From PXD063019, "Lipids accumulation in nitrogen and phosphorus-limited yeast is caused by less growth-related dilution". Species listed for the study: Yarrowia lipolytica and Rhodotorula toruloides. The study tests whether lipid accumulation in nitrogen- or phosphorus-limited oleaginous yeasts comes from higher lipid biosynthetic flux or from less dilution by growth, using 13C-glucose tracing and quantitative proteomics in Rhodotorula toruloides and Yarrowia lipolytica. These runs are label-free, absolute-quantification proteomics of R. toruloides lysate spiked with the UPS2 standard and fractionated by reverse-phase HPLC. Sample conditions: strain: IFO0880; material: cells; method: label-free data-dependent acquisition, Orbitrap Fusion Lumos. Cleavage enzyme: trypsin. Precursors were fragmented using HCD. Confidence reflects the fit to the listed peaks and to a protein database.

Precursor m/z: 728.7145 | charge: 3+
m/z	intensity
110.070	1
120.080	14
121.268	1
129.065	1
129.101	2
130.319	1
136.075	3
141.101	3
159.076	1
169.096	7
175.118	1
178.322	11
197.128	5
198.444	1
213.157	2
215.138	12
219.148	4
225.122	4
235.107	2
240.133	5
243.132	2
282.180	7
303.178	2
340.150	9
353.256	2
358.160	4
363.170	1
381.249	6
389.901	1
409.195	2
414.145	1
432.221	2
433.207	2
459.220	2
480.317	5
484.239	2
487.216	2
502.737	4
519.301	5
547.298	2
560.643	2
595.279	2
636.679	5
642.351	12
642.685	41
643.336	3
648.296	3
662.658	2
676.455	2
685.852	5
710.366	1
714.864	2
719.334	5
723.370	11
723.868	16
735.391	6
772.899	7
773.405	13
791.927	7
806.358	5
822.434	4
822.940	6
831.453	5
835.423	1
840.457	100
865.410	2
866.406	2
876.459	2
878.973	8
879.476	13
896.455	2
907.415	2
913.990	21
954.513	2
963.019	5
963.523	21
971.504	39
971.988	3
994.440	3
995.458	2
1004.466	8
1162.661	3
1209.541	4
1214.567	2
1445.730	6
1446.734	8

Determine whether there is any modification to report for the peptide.
No, none.

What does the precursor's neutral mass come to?
Result 2183.122 Da; calc: (m/z − 1.00728) × 3.

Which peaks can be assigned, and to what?
120.080 Imm-F, 159.076 internal SA, 175.118 y1, 215.138 a2, 225.122 b2-H2O, 243.132 b2, 303.178 y2, 340.150 b3-H2O, 358.160 b3, 432.221 y3, 487.216 b4-H2O, 502.737 y9^2, 648.296 y5, 676.455 internal PLVRPI, 685.852 y12^2, 719.334 y6, 735.391 y13^2, 791.927 y14^2, 806.358 y7, 831.453 y15-H2O^2, 840.457 y15^2, 907.415 y8, 913.990 y16^2, 971.504 y17^2, 1004.466 y9, 1162.661 b10-H2O

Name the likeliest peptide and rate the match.
EIDFPLVRPIPTSATDEQR - almost certain

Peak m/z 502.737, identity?
m/z 502.737: y9^2, the last 9 residues (PTSATDEQR), charge 2+.